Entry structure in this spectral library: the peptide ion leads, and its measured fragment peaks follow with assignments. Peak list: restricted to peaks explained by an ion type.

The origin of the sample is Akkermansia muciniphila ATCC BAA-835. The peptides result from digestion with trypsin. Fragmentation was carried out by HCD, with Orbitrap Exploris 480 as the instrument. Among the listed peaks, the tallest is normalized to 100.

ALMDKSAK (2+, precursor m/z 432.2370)
104.053 = 9 "immonium M", 129.102 = 27 "y1-H2O", 130.086 = 4 "y1-NH3", 147.113 = 6 "y1", 157.133 = 69 "a2",
185.128 = 19 "b2", 218.149 = 3 "y2", 244.130 = 2 "int. DK", 305.182 = 11 "y3", 340.176 = 13 "y6++",
375.167 = 3 "int. MDK", 396.718 = 21 "y7++", 402.197 = 2 "int. DKSA", 462.199 = 5 "int. MDKS", 530.290 = 3 "y5-H2O",
548.303 = 26 "y5", 661.331 = 6 "y6-H2O", 679.343 = 100 "y6", 792.431 = 8 "y7"
Probability correct: 0.99